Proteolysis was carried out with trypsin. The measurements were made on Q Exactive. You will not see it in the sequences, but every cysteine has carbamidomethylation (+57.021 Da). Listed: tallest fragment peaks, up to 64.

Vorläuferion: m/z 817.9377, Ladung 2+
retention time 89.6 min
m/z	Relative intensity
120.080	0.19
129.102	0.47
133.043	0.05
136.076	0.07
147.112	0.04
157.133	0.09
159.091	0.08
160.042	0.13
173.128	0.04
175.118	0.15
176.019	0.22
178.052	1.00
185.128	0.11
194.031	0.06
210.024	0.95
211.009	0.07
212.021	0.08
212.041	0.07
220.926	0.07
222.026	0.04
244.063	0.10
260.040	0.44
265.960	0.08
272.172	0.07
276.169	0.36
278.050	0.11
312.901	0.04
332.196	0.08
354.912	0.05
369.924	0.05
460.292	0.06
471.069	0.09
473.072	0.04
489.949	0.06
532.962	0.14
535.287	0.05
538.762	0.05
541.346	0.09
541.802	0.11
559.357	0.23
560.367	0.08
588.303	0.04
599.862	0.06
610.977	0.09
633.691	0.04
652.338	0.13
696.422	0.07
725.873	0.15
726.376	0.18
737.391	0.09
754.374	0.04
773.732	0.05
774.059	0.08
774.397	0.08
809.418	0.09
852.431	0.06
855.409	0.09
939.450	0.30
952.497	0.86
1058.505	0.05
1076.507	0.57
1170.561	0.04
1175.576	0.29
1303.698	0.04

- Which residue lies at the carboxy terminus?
  The residue is arginine (R).

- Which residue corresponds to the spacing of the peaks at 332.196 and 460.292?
  The spacing comes out at 128.096. That corresponds to lysine (K), residue mass 128.095.

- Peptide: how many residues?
  The peptide is 15 residues long.

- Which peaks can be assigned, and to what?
  y1+ = 175.118, y2+ = 276.169, y7+ = 737.391, y8+ = 852.431, y9+ = 939.450, y10+ = 1076.507, y10++ = 538.762, y11+ = 1175.576, y12++ = 652.338, y13++ = 725.873, b2+ = 185.128, b3+ = 332.196, b4+ = 460.292, b5+ = 559.357, b6+ = 696.422, y10-H2O+ = 1058.505, b5-H2O+ = 541.346, a2+ = 157.133, parent-NH3++ = 809.418, imm(F) = 120.080, y13++ M+1 = 726.376

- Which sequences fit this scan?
  1. AIFKVHSDFTAAATR - 99%

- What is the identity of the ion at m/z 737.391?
  Identity of m/z 737.391: y7+ - the last 7 residues (FTAAATR), charge 1+.

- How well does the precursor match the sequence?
  The theoretical value, m/z 817.9361, yields a relative error of +2.0 ppm.

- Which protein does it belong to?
  Clustered mitochondria protein homolog (CLUH, O75153, Homo sapiens), residues 381 to 395 (other genes whose proteins hold it: 1).